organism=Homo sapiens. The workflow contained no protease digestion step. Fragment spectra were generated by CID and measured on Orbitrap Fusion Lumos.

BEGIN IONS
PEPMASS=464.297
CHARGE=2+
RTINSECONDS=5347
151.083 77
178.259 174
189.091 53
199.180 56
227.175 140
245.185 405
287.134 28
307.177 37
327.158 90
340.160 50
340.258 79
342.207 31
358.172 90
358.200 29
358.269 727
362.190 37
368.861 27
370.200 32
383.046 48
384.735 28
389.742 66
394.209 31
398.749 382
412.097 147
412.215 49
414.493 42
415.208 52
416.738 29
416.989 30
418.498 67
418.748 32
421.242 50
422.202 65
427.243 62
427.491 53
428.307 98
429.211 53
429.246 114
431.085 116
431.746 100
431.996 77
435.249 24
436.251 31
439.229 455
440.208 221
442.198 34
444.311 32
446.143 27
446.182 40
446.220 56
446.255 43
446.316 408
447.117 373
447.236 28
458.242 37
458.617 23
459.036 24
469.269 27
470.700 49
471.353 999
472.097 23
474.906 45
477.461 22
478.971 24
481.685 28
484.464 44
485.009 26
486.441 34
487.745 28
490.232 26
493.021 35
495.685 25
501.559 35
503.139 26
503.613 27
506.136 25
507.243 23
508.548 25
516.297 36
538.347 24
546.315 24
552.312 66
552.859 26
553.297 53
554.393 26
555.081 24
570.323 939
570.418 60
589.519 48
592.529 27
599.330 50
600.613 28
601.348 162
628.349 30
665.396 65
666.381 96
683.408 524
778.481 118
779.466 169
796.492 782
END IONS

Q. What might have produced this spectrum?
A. TANAVLLLL, probability 98%

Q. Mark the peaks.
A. 471.353 (y4), 570.323 (b6), 796.492 (b8), 358.269 (y3), 683.408 (b7), 439.229 (b5-H2O), 245.185 (y2), 440.208 (b5-NH3), 779.466 (b8-NH3), 227.175 (y2-H2O), 778.481 (b8-H2O), 666.381 (b7-NH3), 358.172 (b4), 340.258 (y3-H2O), 552.312 (b6-H2O), 665.396 (b7-H2O), 570.418 (y5), 553.297 (b6-NH3), 340.160 (b4-H2O), 287.134 (b3)

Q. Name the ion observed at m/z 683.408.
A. m/z 683.408 is b7: the first 7 residues (TANAVLL), charge 1+.